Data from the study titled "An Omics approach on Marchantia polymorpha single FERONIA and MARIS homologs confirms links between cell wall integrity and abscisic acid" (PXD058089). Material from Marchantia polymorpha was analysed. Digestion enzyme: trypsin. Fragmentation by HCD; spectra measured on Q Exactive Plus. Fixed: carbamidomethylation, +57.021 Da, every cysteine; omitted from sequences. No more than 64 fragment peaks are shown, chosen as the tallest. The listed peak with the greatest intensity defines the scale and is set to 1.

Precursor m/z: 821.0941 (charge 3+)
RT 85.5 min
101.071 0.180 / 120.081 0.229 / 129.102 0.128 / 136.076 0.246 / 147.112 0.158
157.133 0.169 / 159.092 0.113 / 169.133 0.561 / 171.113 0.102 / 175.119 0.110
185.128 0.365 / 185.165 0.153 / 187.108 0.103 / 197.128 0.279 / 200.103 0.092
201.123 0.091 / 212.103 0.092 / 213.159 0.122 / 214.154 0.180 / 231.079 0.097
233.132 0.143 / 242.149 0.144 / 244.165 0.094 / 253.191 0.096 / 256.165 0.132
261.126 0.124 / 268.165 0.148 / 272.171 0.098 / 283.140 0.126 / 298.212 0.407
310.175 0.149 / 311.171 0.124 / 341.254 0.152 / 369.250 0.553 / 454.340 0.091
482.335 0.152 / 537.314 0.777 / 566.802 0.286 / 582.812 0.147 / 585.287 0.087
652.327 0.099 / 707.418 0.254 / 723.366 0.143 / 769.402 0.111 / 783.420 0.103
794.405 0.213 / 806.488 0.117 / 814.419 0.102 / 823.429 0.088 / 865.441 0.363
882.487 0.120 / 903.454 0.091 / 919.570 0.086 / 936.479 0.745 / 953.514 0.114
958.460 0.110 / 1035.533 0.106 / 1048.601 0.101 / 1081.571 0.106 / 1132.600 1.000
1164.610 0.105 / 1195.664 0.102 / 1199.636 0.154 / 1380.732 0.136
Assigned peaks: 147.112: y1, 310.175: y2, 652.327: y5, 723.366: y6, 794.405: y7, 865.441: y8, 936.479: y9, 1035.533: y10, 1132.600: y11, 566.802: y11++, 185.128: b2, 298.212: b3, 369.250: b4, 482.335: b5, 783.420: b8, 882.487: b9, 953.514: b10, 1081.571: b11, 129.102: y1-H2O, 1164.610: b12-H2O, 157.133: a2, 341.254: a4, 454.340: a5, 169.133: int(PV-CO), 171.113: int(LG), 197.128: int(PV), 200.103: int(AQ), 242.149: int(ALG), 256.165: int(ALA), 268.165: int(PVA), 101.071: Imm-Q, 136.076: Imm-Y
Top hit: LALALGDEVAQTM[Oxidation]PVAAAANEVYK (confident, 99%)
Modifications: oxidation on M13
Molecular formula: C108H177N27O36S
Intensity explained: 63%
Measured neutral mass: 2460.260 Da
Residues whose order the peaks leave open: L1-A2, G6-E8, T12-M13, N20-V22
Likely also present: M[Oxidation]LGQFELVGIPPAPR, charge 2, m/z 820.95; its peaks: 175.119: y1, 261.126: b2, 272.171: y2, 537.314: y5, 707.418: y7, 806.488: y8, 919.570: y9